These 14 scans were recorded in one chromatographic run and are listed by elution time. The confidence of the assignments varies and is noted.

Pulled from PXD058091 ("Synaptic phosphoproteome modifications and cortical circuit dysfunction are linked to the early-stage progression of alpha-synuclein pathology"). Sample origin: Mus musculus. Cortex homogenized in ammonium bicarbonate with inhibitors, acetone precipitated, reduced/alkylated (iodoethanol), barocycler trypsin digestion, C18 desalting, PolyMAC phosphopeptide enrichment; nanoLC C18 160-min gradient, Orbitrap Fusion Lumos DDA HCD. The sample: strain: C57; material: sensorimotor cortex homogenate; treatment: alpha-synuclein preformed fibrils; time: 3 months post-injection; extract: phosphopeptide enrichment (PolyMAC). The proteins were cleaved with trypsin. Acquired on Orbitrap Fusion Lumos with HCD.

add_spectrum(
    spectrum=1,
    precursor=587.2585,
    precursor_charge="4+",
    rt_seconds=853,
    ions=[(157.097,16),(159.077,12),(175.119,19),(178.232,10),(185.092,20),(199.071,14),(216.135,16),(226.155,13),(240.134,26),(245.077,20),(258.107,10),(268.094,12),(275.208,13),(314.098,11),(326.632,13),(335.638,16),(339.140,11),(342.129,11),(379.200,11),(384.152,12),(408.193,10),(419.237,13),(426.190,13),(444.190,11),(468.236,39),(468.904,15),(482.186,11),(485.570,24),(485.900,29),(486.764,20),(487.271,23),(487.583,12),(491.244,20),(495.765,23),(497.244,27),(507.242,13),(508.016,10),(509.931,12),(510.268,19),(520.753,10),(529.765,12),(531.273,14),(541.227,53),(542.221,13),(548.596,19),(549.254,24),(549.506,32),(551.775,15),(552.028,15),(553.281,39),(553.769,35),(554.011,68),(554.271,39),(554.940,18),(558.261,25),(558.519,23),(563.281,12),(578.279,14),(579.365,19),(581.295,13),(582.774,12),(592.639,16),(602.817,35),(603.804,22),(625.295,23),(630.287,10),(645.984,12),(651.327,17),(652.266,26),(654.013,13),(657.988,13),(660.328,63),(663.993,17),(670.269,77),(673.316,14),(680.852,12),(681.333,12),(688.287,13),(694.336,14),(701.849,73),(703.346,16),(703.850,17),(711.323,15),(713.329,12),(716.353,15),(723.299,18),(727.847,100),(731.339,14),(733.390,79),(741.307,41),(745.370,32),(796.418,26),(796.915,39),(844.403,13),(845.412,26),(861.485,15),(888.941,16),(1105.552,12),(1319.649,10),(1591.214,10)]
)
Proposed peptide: EGKEDEAST[+79.9663]DVDEKPKETMK
P(correct): 55%
Not ruled out: EGKEDEAS[+79.9663]TDVDEKPKETMK [45%]
Source protein: Monocarboxylate transporter 1 (Slc16a1, P53986) | Location: 454-473
What each peak is (top candidate): y6 733.390 | b6-H2O 670.269 | y12-H3PO4^2 701.849 | y11^2 660.328 | b5-H2O 541.227 | b7-H2O 741.307 | y9^2 553.281 | y10^2 602.817 | y8^2 495.765 | y8-H2O^2 486.764 | y11-H2O^2 651.327 | b6-H2O^2 335.638 | y7 861.485 | y9 1105.552 | a2 159.077 | y3 379.200 | y11 1319.649

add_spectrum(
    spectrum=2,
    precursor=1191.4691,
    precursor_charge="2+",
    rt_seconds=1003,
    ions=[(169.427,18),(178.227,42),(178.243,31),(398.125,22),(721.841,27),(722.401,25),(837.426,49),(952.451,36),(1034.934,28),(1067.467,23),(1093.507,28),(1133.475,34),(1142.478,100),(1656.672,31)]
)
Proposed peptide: KS[+79.9663]LDSDESEDEDDDYQQKR
P(correct): 50%
Not ruled out: KSLDS[+79.9663]DESEDEDDDYQQKR [35%]
Source protein: 28 kDa heat- and acid-stable phosphoprotein (Pdap1, Q3UHX2) | Location: 56-74
What each peak is (top candidate): prec-H3PO4^2 1142.478 | y6 837.426 | y7 952.451 | y13 1656.672 | y17-H2O^2 1034.934 | y5 722.401 | y8 1067.467

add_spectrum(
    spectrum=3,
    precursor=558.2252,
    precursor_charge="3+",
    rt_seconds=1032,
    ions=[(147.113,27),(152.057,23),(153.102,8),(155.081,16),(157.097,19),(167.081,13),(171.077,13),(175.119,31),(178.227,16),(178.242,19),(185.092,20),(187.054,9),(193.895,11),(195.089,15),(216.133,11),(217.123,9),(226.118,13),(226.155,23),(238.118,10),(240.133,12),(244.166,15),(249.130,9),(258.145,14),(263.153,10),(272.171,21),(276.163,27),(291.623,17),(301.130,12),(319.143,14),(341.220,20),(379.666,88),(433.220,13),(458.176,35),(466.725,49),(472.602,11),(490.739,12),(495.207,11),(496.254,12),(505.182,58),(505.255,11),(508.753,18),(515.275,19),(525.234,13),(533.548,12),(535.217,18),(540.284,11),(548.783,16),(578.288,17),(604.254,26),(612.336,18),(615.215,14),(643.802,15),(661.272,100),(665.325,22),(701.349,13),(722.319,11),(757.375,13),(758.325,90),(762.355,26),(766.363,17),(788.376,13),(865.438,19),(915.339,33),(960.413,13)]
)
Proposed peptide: YHGHSMSDPGVSY[+79.9663]R
P(correct): 99%
Not ruled out: none found
Calculated mass: 1671.6501 Da | Share of listed intensity explained: 39% | Source protein: Pyruvate dehydrogenase E1 component subunit alpha, somatic form, mitochondrial (Pdha1, P35486) | Location: 289-302
What each peak is: y5 661.272 | y6 758.325 | y6^2 379.666 | y3 505.182 | b8^2 458.176 | b8 915.339 | y1 175.119 | y4 604.254 | b10^2 535.217 | b5^2 291.623 | b2 301.130 | b4 495.207

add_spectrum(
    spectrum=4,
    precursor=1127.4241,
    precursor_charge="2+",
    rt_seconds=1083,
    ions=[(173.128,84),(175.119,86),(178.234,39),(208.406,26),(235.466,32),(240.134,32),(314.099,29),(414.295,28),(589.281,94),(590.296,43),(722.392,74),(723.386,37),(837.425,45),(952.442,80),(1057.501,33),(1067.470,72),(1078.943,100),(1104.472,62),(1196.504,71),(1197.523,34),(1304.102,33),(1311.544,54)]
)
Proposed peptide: S[+79.9663]LDSDESEDEDDDYQQKR
P(correct): 50%
Not ruled out: SLDS[+79.9663]DESEDEDDDYQQKR [25%]; SLDSDES[+79.9663]EDEDDDYQQKR [10%]
Source protein: 28 kDa heat- and acid-stable phosphoprotein (Pdap1, Q3UHX2) | Location: 57-74
What each peak is (top candidate): y1 175.119 | y7 952.442 | y5 722.392 | y8 1067.470 | y9 1196.504 | y10 1311.544 | y6 837.425

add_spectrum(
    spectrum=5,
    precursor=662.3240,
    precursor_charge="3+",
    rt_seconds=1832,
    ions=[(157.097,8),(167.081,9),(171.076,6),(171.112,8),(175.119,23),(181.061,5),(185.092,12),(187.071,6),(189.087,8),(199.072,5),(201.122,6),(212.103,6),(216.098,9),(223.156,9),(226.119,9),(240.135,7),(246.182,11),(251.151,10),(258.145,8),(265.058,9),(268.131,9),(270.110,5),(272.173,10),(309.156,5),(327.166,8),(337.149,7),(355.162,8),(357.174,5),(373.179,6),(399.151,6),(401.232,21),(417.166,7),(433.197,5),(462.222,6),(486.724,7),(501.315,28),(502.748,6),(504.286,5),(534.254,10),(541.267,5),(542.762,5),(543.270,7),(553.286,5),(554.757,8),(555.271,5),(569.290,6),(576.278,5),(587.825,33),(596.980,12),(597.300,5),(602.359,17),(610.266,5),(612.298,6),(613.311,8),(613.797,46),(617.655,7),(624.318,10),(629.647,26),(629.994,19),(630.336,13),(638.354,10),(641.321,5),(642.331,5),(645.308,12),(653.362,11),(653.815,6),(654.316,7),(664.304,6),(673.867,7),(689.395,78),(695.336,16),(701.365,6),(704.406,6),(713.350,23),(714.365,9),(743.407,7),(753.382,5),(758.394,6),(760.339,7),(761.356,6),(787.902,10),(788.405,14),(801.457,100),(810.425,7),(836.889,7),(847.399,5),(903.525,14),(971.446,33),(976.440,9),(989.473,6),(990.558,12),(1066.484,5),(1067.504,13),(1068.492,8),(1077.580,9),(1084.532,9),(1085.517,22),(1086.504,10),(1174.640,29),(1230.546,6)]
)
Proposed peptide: S[+79.9663]PTSSVATPSSTISTPTKR
P(correct): 75%
Not ruled out: SPT[+79.9663]SSVATPSSTISTPTKR [10%]; SPTSS[+79.9663]VATPSSTISTPTKR [10%]; SPTS[+79.9663]SVATPSSTISTPTKR [5%]
Source protein: Connector enhancer of kinase suppressor of ras 2 (Cnksr2, Q80YA9) | Location: 325-343
What each peak is (top candidate): y6 689.395 | y11^2 587.825 | y11 1174.640 | y4 501.315 | b8-H3PO4 713.350 | y1 175.119 | b12-H3PO4 1085.517 | y5 602.359 | y8 903.525 | y9 990.558 | y12^2 638.354 | b3-H3PO4 268.131 | b2 265.058 | b2-H3PO4 167.081 | y10 1077.580 | int. SVA 258.145 | b4-H3PO4 355.162 | int. SVA-H2O 240.135 | y16^2 810.425 | y13^2 673.867 | b7-H3PO4 612.298 | y15-NH3^2 758.394 | int. ATPS 357.174 | b6-H3PO4 541.267
Another precursor seems to contribute: AASGTKEDPNLVPSISNKR/3 at m/z 662.02, with y4 504.286 | y6 704.406 | y7 801.457 | b10 971.446 | b11 1084.532

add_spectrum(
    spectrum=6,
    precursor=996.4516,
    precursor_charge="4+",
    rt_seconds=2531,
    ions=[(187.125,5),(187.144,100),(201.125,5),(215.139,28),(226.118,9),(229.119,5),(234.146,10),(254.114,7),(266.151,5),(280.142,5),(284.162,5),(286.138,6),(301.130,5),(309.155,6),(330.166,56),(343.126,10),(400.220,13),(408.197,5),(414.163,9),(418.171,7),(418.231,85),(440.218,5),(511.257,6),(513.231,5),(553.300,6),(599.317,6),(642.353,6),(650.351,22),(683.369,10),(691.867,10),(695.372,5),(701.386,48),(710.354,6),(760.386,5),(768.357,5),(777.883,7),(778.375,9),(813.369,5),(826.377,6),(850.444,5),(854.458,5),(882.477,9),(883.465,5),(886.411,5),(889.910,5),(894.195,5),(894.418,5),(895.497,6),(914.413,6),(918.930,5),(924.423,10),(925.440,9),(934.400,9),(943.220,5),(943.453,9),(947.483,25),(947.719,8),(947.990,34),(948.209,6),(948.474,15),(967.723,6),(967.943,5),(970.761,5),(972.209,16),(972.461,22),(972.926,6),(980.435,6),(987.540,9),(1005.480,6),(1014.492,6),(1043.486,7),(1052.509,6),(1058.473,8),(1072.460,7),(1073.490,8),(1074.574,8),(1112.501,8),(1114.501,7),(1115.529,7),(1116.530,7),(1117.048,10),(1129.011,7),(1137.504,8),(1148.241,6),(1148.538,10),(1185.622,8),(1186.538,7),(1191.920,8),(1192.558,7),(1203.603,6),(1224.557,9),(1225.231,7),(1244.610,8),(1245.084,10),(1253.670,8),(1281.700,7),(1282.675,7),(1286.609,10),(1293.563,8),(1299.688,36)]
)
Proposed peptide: TIDLGAAAHYTGDKAS[+79.9663]PDQNASTHT[+79.9663]PQSSAKPSVPSSK
P(correct): 45%
Not ruled out: TIDLGAAAHYTGDKAS[+79.9663]PDQNAS[+79.9663]THTPQSSAKPSVPSSK [25%]; TIDLGAAAHYTGDKAS[+79.9663]PDQNAST[+79.9663]HTPQSSAKPSVPSSK [15%]
Source protein: Clathrin interactor 1 (Clint1, Q99KN9) | Location: 292-329
What each peak is (top candidate): a2 187.144 | y4 418.231 | b3 330.166 | y7 701.386 | y13 1299.688 | b2 215.139 | y13^2 650.351 | y4-H2O 400.220 | y22-H3PO4^2 1117.048 | y2 234.146 | y7-H2O 683.369 | b13 1286.609 | y14-H3PO4^2 691.867 | y10 987.540 | int. PQ 226.118 | y11 1074.574 | b25-H3PO4^2 1293.563 | y12-NH3 1185.622 | y13-H2O 1281.700 | b16-H3PO4^2 777.883 | y31^3 1114.501 | y13-NH3 1282.675 | b6-H2O 553.300 | int. PQSSAK 599.317 | int. DLG 286.138 | b7 642.353 | b8-H2O 695.372 | int. ID 229.119 | y17-H2O^2 894.418 | y15-H3PO4^2 760.386 | b9 850.444 | int. PSV 284.162 | int. HY 301.130 | int. ID-CO 201.125 | int. PSV-H2O 266.151 | int. AAH 280.142

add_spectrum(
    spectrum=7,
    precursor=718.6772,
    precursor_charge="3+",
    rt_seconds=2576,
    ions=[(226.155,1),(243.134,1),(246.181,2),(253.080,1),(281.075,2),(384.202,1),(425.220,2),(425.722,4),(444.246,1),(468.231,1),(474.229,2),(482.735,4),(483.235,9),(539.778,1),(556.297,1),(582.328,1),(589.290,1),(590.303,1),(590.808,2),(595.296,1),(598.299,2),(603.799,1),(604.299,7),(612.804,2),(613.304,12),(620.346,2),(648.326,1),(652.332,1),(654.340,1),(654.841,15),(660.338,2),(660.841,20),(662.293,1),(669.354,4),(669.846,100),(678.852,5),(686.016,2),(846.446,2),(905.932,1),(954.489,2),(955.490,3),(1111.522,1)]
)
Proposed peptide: S[+79.9663]PSRPLPEVTDEYKNDVK
P(correct): 45%
Not ruled out: SPS[+79.9663]RPLPEVTDEYKNDVK [10%]
What each peak is (top candidate): prec-H3PO4^3 686.016 | y2 246.181 | b6-H3PO4 620.346 | b8-H3PO4 846.446 | b16-H3PO4^2 905.932 | y9 1111.522

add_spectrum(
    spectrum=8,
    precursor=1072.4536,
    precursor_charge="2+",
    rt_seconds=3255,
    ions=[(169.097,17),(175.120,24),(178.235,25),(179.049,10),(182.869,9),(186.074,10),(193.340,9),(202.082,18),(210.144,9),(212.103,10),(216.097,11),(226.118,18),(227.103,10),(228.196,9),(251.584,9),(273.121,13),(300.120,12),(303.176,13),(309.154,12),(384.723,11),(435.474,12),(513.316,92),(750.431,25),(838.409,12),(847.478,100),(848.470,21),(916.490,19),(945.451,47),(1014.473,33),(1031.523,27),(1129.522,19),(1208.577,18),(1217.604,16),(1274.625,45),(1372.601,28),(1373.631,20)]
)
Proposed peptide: NSAGGTSVGWDS[+79.9663]PPAS[+79.9663]PLQR
P(correct): 99%
Not ruled out: none found
Calculated mass: 2142.8773 Da | Share of listed intensity explained: 55% | Source protein: Alpha-1-syntrophin (Snta1, Q61234) | Location: 172-191
What each peak is: y8-H3PO4 847.478 | y4 513.316 | y8 945.451 | y9-H3PO4 1014.473 | y12-H3PO4 1372.601 | y7-H3PO4 750.431 | y1 175.120 | y10-H3PO4 1129.522 | b2 202.082 | int. PA 169.097 | y2 303.176 | b3 273.121 | int. SAG 216.097

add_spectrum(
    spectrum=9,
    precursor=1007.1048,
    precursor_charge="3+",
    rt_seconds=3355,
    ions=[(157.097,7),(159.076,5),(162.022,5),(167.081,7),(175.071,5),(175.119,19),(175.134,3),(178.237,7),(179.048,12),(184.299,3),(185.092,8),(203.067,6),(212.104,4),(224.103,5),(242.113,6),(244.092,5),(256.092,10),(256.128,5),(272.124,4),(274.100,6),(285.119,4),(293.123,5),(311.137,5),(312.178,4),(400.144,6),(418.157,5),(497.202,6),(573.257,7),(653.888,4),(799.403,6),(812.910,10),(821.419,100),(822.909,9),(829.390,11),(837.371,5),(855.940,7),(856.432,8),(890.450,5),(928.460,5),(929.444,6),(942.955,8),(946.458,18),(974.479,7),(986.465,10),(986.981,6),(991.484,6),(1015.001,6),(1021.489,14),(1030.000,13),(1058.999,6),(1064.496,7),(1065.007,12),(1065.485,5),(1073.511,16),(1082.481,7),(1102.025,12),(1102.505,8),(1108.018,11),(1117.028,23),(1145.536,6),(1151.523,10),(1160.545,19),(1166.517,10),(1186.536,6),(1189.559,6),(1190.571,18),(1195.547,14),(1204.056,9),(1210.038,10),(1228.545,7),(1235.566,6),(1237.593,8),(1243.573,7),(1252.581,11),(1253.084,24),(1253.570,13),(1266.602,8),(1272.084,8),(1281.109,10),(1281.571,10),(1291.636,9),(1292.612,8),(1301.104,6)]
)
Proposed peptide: ASDSGPSSSSSSSSS[+79.9663]PPRTPFPYITC[+57.0215]HR
P(correct): 90%
Not ruled out: ASDSGPSSSSSSS[+79.9663]SSPPRTPFPYITC[+57.0215]HR [5%]
Calculated mass: 3018.2815 Da | Share of listed intensity explained: 52% | Source protein: Drebrin (Dbn1, Q9QXS6) | Location: 330-357
What each peak is (top candidate): y13^2 821.419 | y23-H3PO4^2 M+1 1253.084 | y20-H3PO4^2 1117.028 | y1 175.119 | y21-H3PO4^2 1160.545 | y9 1190.571 | y7 946.458 | y19-H3PO4^2 1073.511 | y18-H3PO4^2 1030.000 | y23-H3PO4^2 1252.581 | y13-NH3^2 812.910 | b3-H2O 256.092 | y24-H3PO4^2 1281.109 | y22-H3PO4^2 1204.056 | y10 1291.636 | int. PS 185.092 | y16-H3PO4^2 942.955 | y4 573.257 | y14-H3PO4^2 855.940 | int. PS-H2O 167.081 | int. PS-CO 157.097 | int. SD 203.067 | b5-H2O 400.144 | b3 274.100 | b6-H2O 497.202 | int. SGP 242.113 | b5 418.157 | int. SGP-H2O 224.103 | b2 159.076 | int. SS 175.071 | int. PSS 272.124 | y2 312.178

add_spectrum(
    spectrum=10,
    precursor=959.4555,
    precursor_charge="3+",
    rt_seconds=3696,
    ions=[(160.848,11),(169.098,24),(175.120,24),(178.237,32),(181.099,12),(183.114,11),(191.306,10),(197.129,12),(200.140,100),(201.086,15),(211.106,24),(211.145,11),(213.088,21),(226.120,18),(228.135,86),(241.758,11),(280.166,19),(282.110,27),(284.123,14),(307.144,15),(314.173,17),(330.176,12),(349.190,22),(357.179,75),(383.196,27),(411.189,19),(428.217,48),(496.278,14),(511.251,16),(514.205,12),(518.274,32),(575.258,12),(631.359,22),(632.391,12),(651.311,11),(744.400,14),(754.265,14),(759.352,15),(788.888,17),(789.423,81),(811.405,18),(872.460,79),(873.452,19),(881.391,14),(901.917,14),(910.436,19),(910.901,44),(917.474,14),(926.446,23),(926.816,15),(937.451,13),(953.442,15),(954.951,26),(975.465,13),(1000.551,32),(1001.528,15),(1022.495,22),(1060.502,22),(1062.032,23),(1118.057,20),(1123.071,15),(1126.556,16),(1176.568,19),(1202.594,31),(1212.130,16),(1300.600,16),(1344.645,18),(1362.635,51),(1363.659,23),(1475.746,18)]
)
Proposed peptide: NLEAVETLGSTSTIC[+57.0215]SDKT[+79.9663]GTLTQNR
P(correct): 90%
Not ruled out: NLEAVETLGSTSTIC[+57.0215]SDKTGT[+79.9663]LTQNR [5%]
Calculated mass: 2875.3270 Da | Share of listed intensity explained: 55%
What each peak is (top candidate): a2 200.140 | b2 228.135 | y7 789.423 | y8-H3PO4 872.460 | b3 357.179 | y12-H3PO4 1362.635 | b4 428.217 | y4 518.274 | y9-H3PO4 1000.551 | b12 1202.594 | y18-H3PO4^2 954.951 | y1 175.120 | b2-NH3 211.106 | y20-H3PO4^2 1062.032 | y17-H3PO4^2 926.446 | y5 631.359 | y19^2 1060.502 | b4-NH3 411.189 | y13-H3PO4 1475.746 | y14-H3PO4^2 788.888 | int. LEA 314.173 | y21-H3PO4^2 1126.556 | y11 1300.600 | prec-H2O^3 953.442 | int. EA 201.086 | y15^2 881.391

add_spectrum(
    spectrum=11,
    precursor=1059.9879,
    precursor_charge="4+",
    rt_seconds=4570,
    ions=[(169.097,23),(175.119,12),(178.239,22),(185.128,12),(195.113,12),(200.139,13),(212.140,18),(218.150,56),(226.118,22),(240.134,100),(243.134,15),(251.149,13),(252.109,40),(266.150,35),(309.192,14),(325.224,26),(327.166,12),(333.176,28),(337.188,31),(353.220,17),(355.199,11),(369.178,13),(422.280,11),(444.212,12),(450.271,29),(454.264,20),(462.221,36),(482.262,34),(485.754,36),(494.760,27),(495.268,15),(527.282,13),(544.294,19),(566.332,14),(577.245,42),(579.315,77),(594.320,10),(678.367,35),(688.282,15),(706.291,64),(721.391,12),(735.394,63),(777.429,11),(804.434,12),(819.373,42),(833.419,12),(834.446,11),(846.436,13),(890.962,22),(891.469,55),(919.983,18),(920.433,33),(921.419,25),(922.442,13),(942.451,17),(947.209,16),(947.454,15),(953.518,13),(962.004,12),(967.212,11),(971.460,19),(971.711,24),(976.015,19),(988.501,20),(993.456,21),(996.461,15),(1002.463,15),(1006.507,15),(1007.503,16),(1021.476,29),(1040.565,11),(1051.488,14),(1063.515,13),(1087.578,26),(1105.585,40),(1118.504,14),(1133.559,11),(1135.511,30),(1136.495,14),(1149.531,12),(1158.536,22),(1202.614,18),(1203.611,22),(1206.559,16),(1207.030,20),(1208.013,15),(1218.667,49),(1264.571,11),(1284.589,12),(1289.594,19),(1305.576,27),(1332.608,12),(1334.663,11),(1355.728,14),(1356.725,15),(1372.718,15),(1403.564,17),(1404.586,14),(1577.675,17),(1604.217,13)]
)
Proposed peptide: GSLPPAALEPQTT[+79.9663]VIHNPVDGIKESSDS[+79.9663]TNTTIEDEDAK
P(correct): 10%
Not ruled out: GSLPPAALEPQT[+79.9663]TVIHNPVDGIKESSDS[+79.9663]TNTTIEDEDAK [10%]; GSLPPAALEPQTT[+79.9663]VIHNPVDGIKESSDST[+79.9663]NTTIEDEDAK [5%]; GSLPPAALEPQTTVIHNPVDGIKES[+79.9663]SDS[+79.9663]TNTTIEDEDAK [5%]
What each peak is (top candidate): b3-H2O 240.134 | int. PPAALE 579.315 | y6 706.291 | y2 218.150 | y5 577.245 | y7 819.373 | y4 462.221 | int. PPA 266.150 | int. PAALE 482.262 | y8 920.433 | b4-H2O 337.188 | y10 1135.511 | int. PPAAL 450.271 | y9 1021.476 | y3 333.176 | y12-H3PO4 1305.576 | y22-H2O^2 1207.030 | y12 1403.564 | int. PAAL 353.220 | y18^3 688.282 | y10-NH3 1118.504 | a7 566.332 | int. PVDG 369.178 | y2-H2O 200.139 | y4-H2O 444.212 | int. PQT 327.166 | b4 355.199 | b7 594.320

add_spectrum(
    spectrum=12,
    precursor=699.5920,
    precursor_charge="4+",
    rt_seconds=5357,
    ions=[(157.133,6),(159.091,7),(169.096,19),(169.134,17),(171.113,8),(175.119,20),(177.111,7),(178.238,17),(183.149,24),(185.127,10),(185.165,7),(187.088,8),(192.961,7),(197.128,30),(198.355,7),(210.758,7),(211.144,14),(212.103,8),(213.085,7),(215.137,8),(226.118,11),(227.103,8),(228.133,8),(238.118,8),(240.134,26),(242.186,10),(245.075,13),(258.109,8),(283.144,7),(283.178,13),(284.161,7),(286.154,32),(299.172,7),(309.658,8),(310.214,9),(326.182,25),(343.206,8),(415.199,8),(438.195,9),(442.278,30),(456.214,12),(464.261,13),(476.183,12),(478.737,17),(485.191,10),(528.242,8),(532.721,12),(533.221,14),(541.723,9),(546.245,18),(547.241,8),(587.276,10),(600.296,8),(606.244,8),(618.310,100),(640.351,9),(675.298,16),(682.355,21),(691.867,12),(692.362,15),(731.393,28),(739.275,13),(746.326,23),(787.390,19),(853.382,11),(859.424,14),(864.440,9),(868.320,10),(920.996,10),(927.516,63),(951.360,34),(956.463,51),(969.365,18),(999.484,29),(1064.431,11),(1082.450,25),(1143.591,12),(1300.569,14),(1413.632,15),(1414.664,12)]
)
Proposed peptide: RGS[+79.9663]GSVDETLFALPAASEPVIPSSAEK
P(correct): 50%
Not ruled out: RGSGS[+79.9663]VDETLFALPAASEPVIPSSAEK [40%]
Source protein: Reticulon-4 (Rtn4, Q99P72) | Location: 163-189
What each peak is (top candidate): y6 618.310 | y9 927.516 | b9-H2O 951.360 | y7 731.393 | int. PAA 240.134 | b10 1082.450 | b9 969.365 | b13 1413.632 | b12 1300.569 | b10-NH3^2 533.221 | b7 739.275 | y9^2 464.261 | y11 1143.591 | b9-H2O^2 476.183 | b10-H2O^2 532.721 | y14^2 691.867 | b10-H2O 1064.431 | b9^2 485.191 | b8 868.320 | b10^2 541.723 | int. PVI 310.214 | y6-H2O 600.296 | y6^2 309.658 | b6-H2O 606.244

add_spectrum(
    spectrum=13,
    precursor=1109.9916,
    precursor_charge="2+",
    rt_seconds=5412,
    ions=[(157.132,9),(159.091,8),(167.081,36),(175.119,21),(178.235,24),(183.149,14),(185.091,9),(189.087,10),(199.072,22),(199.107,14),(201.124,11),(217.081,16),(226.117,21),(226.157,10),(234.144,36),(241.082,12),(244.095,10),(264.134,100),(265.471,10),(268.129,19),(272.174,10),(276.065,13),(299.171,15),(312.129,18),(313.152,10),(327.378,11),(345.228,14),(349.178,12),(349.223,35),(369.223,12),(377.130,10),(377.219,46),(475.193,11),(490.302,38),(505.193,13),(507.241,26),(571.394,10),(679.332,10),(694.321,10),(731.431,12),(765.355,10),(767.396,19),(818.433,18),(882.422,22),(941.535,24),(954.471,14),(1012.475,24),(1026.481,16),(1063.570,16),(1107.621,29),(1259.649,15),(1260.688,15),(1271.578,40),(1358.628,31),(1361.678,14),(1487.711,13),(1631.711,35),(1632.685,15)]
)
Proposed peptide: S[+79.9663]PPLLGSESPYEDFLSADSK
P(correct): 99%
Not ruled out: none found
Calculated mass: 2217.9719 Da | Share of listed intensity explained: 49% | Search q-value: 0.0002 | Source protein: Microtubule-associated protein 1B (Map1b, P14873) | Location: 1395-1414
What each peak is: b3-H3PO4 264.134 | b4-H3PO4 377.219 | y11 1271.578 | b5-H3PO4 490.302 | y2 234.144 | b2-H3PO4 167.081 | y15 1631.711 | y12 1358.628 | y5 507.241 | y8 882.422 | int. SE-H2O 199.072 | y7 767.396 | int. SE 217.081 | y19^2 1026.481 | int. PYED 505.193 | y3 349.178 | b4 475.193 | int. LS 201.124 | int. SE-CO 189.087 | int. SP 185.091

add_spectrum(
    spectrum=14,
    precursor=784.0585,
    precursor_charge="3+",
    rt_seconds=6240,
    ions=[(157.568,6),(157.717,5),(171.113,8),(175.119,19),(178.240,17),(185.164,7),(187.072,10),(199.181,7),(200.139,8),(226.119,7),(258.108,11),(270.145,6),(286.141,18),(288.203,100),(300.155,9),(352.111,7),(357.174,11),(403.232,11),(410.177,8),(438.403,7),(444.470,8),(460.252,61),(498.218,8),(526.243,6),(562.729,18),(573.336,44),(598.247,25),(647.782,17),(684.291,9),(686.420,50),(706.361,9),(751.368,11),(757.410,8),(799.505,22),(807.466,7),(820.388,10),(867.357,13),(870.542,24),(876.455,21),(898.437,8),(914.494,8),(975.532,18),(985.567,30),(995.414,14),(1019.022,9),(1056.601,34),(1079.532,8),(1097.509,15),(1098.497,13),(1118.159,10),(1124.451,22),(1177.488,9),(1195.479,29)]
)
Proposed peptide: VLNTGS[+79.9663]DVEEAVADALLLGDIR
P(correct): 55%
Not ruled out: VLNT[+79.9663]GSDVEEAVADALLLGDIR [45%]
Source protein: CLIP-associating protein 2 (Clasp2, Q8BRT1) | Location: 576-597
What each peak is (top candidate): y2 288.203 | y4 460.252 | y6 686.420 | y5 573.336 | y10 1056.601 | y9 985.567 | b11 1195.479 | y8 870.542 | b10 1124.451 | y7 799.505 | y1 175.119 | int. VAD 286.141 | b11-H3PO4 1097.509 | b9 995.414 | int. ADA 258.108 | y3 403.232 | int. AD 187.072 | int. EAV 300.155 | b11-H2O 1177.488 | int. AV 171.113 | a2 185.164